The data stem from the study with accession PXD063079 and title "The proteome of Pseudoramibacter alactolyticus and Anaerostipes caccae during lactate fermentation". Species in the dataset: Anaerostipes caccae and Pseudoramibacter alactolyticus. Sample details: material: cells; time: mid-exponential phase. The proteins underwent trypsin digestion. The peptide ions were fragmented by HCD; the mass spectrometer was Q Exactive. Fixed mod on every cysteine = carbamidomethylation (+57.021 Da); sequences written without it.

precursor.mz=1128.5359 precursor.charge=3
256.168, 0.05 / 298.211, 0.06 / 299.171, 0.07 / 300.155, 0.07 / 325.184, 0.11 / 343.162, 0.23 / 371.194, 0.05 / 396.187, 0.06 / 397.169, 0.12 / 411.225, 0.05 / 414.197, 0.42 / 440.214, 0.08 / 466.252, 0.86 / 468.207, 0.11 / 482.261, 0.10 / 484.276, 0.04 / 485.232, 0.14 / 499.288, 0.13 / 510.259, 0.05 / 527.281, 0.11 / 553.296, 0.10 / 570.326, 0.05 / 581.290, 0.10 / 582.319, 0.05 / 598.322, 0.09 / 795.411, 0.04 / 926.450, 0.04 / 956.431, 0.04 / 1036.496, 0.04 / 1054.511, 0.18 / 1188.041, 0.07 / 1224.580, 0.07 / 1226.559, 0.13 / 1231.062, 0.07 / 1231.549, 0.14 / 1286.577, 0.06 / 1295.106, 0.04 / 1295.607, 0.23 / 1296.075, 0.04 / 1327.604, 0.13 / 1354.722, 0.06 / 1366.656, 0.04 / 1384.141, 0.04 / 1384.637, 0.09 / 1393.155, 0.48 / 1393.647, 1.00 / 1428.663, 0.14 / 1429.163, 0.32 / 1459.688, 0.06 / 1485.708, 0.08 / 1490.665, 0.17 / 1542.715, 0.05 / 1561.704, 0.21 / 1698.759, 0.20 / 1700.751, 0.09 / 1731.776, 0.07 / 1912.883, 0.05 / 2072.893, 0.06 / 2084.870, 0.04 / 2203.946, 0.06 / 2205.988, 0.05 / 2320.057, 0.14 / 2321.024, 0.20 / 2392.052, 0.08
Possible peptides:
  ALNDLAPVQSGIMCTIHAYTGDQMTLDGPHR picked at isotope +1 | 75%
  ALNDLAPVQ[Deamidated]SGIMCTIHAYTGDQMTLDGPHR | 5%
  other | 20%
A deamidated peptide is hard to tell from a heavier isotope of the unmodified one.
What each peak is (best match): b3 (299.171); internal DLA (300.155); internal PVQ (325.184); internal LND (343.162); b4-H2O (396.187); b4-NH3 (397.169); b4 (414.197); y4 (466.252); a5 (499.288); b5-NH3 (510.259); b5 (527.281); a6 (570.326); b6 (598.322); y7 (795.411); y8 (926.450); y9-H2O (1036.496); y9 (1054.511); y11 (1226.559); y22^2 (1231.062); y23-NH3^2 (1286.577); y12 (1327.604); y25-H2O^2 (1384.141); y25-NH3^2 (1384.637); y25^2 (1393.155); y25^2 iso1 (1393.647); y26^2 (1428.663); y26^2 iso1 (1429.163); y13 (1490.665); y28^2 (1542.715); y14 (1561.704); y15 (1698.759); y17 (1912.883); y19 (2203.946)